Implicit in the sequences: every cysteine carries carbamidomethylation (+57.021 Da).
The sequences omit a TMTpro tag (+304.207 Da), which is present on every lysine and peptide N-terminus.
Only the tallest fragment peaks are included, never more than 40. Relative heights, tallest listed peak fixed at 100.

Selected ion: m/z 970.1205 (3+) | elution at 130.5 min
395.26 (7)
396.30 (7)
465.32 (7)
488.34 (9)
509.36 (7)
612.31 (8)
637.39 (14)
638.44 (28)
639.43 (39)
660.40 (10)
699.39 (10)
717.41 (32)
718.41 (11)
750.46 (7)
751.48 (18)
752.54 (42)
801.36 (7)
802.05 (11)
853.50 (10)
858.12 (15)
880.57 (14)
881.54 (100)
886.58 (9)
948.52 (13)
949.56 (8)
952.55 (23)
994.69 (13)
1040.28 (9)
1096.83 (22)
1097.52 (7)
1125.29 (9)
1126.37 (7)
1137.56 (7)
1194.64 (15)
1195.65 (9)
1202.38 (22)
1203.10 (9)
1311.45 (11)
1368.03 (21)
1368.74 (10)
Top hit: CFGPSICCADELGCFLGTAEALR (confidence 0.90)
Elemental formula: C117[13C]7H195N31[15N]2O39S4 | Error: +1.7 ppm | Share of listed intensity explained: 40% | Cleavages seen: 12 of 22 | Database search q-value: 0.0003 | Species: Rattus norvegicus | Precursor neutral mass: 2907.340 Da
Peak labels:
395.26 (7) ?
396.30 (7) ?
465.32 (7) b1
488.34 (9) y4
509.36 (7) ?
612.31 (8) b2
637.39 (14) ?
638.44 (28) ?
639.43 (39) ?
660.40 (10) y6
699.39 (10) y7-H2O
717.41 (32) y7
718.41 (11) y7+i
750.46 (7) ?
751.48 (18) ?
752.54 (42) ?
801.36 (7) b11(2+)
802.05 (11) ?
853.50 (10) b5
858.12 (15) b12(2+)
880.57 (14) ?
881.54 (100) ?
886.58 (9) b13(2+)
948.52 (13) b6-H2O
949.56 (8) b6-H2O+i
952.55 (23) ?
994.69 (13) ?
1040.28 (9) b15(2+)
1096.83 (22) b16(2+)
1097.52 (7) ?
1125.29 (9) b17(2+)
1126.37 (7) ?
1137.56 (7) y10
1194.64 (15) y11
1195.65 (9) y11+i
1202.38 (22) ?
1203.10 (9) ?
1311.45 (11) b21(2+)
1368.03 (21) b22(2+)
1368.74 (10) ?

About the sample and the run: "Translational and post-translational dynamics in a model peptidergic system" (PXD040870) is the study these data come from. The biological material was derived from Rattus norvegicus. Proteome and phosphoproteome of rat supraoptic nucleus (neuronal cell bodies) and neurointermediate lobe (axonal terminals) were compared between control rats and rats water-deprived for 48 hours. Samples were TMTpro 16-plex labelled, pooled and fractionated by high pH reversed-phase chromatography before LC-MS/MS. Sample conditions: strain: Sprague Dawley; material: supraoptic nucleus (neuronal cell bodies); group: treatments mixed within TMT plex: control and 48 h water deprivation; fraction: 12. The peptides come from proteins digested with trypsin. Fragment spectra were generated by CID and measured on Orbitrap Fusion Lumos. The fragment scans are low resolution (about ±0.5 m/z).